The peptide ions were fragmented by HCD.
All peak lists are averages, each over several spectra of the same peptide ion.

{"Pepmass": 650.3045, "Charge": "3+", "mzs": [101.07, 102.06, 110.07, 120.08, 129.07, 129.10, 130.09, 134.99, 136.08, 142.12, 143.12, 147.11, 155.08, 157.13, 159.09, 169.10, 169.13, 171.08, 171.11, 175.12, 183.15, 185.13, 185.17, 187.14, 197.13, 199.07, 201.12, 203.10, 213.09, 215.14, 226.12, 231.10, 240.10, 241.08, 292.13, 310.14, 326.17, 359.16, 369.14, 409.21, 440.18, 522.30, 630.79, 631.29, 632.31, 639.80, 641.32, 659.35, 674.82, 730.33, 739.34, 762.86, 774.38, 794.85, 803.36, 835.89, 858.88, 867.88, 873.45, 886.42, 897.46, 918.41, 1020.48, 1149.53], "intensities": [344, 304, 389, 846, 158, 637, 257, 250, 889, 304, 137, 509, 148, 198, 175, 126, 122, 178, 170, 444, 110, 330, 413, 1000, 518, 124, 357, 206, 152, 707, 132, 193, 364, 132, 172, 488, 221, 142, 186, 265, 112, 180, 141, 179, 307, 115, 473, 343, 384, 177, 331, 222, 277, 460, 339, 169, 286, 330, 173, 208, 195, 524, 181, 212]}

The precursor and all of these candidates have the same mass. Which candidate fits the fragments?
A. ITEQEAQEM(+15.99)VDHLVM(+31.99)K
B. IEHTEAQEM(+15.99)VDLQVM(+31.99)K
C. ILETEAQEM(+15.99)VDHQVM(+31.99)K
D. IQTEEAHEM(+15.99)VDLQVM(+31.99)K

A, namely ITEQEAQEM(+15.99)VDHLVM(+31.99)K.

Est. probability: 0.99
Identified fragments:
ion	m/z
y1	147.11
y2	310.14
y3	409.21
y4	522.30
y5	659.35
y6	774.38
y7	873.45
y8	1020.48
y9	1149.53
y11^2	674.82
y12^2	739.34
y13^2	803.36
y14^2	867.88
y15^2	918.41
b2	215.14
y1-H2O	129.10
y1-NH3	130.09
y2-H2O	292.13
y10-NH3^2	630.79
y12-H2O^2	730.33
y13-NH3^2	794.85
y14-CH4SO^2	835.89
y14-H2O^2	858.88
y15-CH4SO^2	886.42
b2-H2O	197.13
b3-H2O	326.17
a2	187.14
int. TE-CO	203.10
int. TE-H2O	213.09
int. TE	231.10
int. TEQ	359.16
imm Q	101.07
imm E	102.06
imm H	110.07
y10-NH3^2 isotope	631.29